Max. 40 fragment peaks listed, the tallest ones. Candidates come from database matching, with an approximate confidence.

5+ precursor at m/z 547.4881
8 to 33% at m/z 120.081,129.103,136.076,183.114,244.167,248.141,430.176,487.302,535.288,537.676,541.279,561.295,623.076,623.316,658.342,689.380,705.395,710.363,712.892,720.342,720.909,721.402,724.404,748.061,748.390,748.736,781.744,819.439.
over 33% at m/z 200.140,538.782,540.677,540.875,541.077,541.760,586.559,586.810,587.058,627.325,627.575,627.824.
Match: NIYTILRSPHVNKDSREQFEMR (0.60)
Fragment ions: 120.081 immonium F; 136.076 immonium Y; 200.140 a2; 541.760 y8++; 710.363 y17+++; 720.342 y11++; 748.061 y18+++; 748.390 y18+++ isotope; 781.744 y19+++

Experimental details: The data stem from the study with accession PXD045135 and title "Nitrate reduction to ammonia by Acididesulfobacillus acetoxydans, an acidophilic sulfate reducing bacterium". The analysed material came from Acididesulfobacillus acetoxydans. Sample details: strain: DSM 29876; material: cells; medium: anoxic basal medium with glycerol and yeast extract; time: mid-exponential phase; treatment: sulfate as electron acceptor (20 mM sulfate). Protease: trypsin. Peptides were fragmented with HCD and the spectra were recorded on Orbitrap Exploris 480.